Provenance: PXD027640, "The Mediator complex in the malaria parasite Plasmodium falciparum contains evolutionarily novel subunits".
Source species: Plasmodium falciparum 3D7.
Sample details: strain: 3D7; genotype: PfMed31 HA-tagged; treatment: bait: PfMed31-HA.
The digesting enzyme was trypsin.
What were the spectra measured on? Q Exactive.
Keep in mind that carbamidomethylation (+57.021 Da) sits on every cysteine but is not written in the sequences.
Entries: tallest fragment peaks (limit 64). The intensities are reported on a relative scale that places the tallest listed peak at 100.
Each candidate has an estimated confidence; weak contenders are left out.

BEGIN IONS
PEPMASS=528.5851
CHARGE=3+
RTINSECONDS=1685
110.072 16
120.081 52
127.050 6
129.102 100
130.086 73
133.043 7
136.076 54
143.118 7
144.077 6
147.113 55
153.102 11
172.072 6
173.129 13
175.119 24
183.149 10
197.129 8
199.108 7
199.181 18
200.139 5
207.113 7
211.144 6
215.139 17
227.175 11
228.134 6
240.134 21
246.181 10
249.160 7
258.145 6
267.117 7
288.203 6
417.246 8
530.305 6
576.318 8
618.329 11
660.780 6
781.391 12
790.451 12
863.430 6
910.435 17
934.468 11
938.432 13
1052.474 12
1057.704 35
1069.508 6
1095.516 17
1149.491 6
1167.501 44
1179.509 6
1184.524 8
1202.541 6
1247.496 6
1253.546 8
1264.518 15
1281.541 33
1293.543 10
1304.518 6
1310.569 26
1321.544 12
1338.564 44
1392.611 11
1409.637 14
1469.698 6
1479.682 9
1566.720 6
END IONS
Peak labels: 147.11 is y(1) +K; 246.18 is y(2) +V; 417.25 is y(4) +NG; 1202.54 is y(10); 1469.70 is y(13) +GPL; 172.07 is b(2) +NG; 938.43 is b(8); 1052.47 is b(9) +N; 1167.50 is b(10) +D; 1281.54 is b(11) +N; 1338.56 is b(12) +G; 129.10 is y(1)-H2O; 130.09 is y(1)-NH3; 1184.52 is y(10)-H2O; 1149.49 is b(10)-H2O; 1264.52 is b(11)-NH3; 1321.54 is b(12)-NH3; 144.08 is a(2); 910.44 is a(8); 1253.55 is a(11); 1310.57 is a(12); 136.08 is immonium Y
Candidate peptides:
* NGPLIIYENDNGVK with a calcium ion in place of two protons (+37.947 Da) (unlocalised) (confidence 90%)
From protein: Large ribosomal subunit protein uL4 (PF3D7_0507100, Q8I431) | Protein positions: 205-218 | Protein's organism: Plasmodium falciparum